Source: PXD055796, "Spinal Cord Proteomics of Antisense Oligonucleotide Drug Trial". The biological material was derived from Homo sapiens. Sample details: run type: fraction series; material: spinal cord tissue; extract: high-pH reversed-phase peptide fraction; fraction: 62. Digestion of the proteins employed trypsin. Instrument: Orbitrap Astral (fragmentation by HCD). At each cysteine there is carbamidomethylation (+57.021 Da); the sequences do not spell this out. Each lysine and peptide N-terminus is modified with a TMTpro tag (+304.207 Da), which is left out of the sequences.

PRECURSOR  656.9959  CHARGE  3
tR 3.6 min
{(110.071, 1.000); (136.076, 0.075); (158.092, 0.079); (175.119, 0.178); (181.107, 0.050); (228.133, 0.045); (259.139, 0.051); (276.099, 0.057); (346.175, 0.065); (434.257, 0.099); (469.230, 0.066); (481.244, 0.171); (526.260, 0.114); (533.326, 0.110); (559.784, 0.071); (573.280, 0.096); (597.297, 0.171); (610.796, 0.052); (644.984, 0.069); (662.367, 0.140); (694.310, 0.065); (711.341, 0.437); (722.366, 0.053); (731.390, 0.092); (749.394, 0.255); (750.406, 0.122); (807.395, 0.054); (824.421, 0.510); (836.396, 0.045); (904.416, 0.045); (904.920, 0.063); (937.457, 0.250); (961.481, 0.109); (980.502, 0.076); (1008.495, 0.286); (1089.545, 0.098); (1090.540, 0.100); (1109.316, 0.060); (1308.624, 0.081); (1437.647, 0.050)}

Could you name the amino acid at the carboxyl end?
It is arginine (R).

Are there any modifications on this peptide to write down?
No, nothing to report.

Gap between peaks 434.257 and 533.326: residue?
The spacing comes out at 99.069. That corresponds to valine (V), residue mass 99.068.

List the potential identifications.
EVESMGAHLNAYSTR
How sure: very strong, 99%
Next best: -

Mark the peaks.
175.12	y1
526.26	y4
597.30	y5
711.34	y6
824.42	y7
961.48	y8
481.24	y8^2+
1089.55	y10
610.80	y11^2+
434.26	b1
533.33	b2
662.37	b3
749.39	b4
937.46	b6
1008.50	b7
573.28	b8^2+
722.37	b11^2+
158.09	y1-NH3
259.14	y2-NH3
346.18	y3-NH3
694.31	y6-NH3
807.40	y7-NH3
731.39	b4-H2O
980.50	a7
228.13	int LN
276.10	int SMG
110.07	immonium H
136.08	immonium Y
1090.54	y10 13C

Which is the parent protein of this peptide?
Cytochrome b-c1 complex subunit 1, mitochondrial (UQCRC1, P31930), residues 112 to 126.

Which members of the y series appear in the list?
y1, y4, y5, y6, y7, y8, y10 and y11.